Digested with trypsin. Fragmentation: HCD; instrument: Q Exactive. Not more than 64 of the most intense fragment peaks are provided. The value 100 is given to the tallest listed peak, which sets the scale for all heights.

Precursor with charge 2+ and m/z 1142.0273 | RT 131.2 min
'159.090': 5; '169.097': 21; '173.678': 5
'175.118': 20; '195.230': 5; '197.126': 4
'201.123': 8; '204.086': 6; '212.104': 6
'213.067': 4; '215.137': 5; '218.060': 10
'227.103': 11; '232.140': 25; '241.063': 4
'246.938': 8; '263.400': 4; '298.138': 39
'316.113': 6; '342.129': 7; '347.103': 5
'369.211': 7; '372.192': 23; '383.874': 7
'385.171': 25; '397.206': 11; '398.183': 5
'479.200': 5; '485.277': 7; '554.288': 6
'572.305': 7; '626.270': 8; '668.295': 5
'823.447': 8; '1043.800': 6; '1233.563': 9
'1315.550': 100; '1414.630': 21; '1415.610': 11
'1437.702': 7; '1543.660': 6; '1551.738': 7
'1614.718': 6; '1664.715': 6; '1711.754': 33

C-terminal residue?
The residue is arginine (R).

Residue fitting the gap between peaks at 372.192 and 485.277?
Delta = 113.085; match: leucine or isoleucine (L/I) (residue mass 113.084).

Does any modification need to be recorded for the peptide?
Yes, the following: cyclisation to pyroglutamate on the N-terminus and carbamidomethylation on C18.

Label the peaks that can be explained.
ion	m/z
y(1)	175.118
y(4)	479.200
y(5)	626.270
y(10)	1315.550
y(11)	1414.630
y(12)	1543.660
y(13)	1614.718
y(14)	1711.754
b(3)	372.192
b(4)	485.277
b(5)	572.305
b(5)-H2O	554.288
PA internal	169.097
VP internal	197.126
LS internal	201.123
PN internal	212.104
GC[Carbamidomethyl] internal	218.060
PAE internal	298.138
LSPA internal	369.211
SPAE internal	385.171
PAEV internal	397.206
PNW internal	398.183
imm W	159.090

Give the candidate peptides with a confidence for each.
[Gln->pyro-Glu]-QFLLSPAEVPNWYEFSGC[Carbamidomethyl]R - 99%